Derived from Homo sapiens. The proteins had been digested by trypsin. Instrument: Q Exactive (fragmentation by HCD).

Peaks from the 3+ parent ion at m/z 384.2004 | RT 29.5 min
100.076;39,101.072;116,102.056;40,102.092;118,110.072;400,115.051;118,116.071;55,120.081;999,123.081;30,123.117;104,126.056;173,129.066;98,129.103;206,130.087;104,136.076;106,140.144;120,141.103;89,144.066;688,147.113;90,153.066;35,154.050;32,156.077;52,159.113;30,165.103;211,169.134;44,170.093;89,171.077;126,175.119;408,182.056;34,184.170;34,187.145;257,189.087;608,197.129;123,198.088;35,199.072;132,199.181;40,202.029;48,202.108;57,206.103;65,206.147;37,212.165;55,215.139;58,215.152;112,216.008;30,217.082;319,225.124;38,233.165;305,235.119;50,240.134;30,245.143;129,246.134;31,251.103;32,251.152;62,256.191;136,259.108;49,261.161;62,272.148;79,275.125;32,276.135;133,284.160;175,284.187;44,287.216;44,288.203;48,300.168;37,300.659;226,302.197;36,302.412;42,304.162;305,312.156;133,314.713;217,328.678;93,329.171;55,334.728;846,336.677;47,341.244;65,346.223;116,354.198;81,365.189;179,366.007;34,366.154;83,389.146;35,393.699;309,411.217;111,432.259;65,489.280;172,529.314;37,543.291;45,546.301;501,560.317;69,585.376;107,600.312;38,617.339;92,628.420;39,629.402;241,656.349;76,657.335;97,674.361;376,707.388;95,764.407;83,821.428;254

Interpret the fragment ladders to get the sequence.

The neutral mass of the precursor (m/z 384.2004, 3+) is 1149.579 Da.

Reading the y ions from the C-terminus, with water plus a proton (19.018) as the start:
y1 175.119: +156.101 = R
y2 304.162: +129.043 = E
y? 546.301: +242.139 = a gap that may be E + L/I, or K + N (this step gives no order)
y? 674.361: +128.060 = Q
y? 821.428: +147.067 = F
Last y -> MH+ (whole peptide): 329.16 = a gap (residues unknown)

From these steps alone: <329.16>FQ<242.139>ER.

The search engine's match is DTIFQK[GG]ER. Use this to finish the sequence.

- DTI: calculated 329.159, observed 329.16
- K[GG]: calculated 242.138, observed 242.139
Total: 1149.578 Da calculated, 1149.579 Da from the precursor.

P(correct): 99%
Identified fragments: 175.119 y1; 304.162 y2; 546.301 y3; 674.361 y4; 821.428 y5; 411.217 y5++; 217.082 b2; 656.349 y4-H2O; 657.335 y4-NH3; 328.678 y4-H2O++; 329.171 y4-NH3++; 199.072 b2-H2O; 312.156 b3-H2O; 189.087 a2; 101.072 Q immonium; 102.056 E immonium; 120.081 F immonium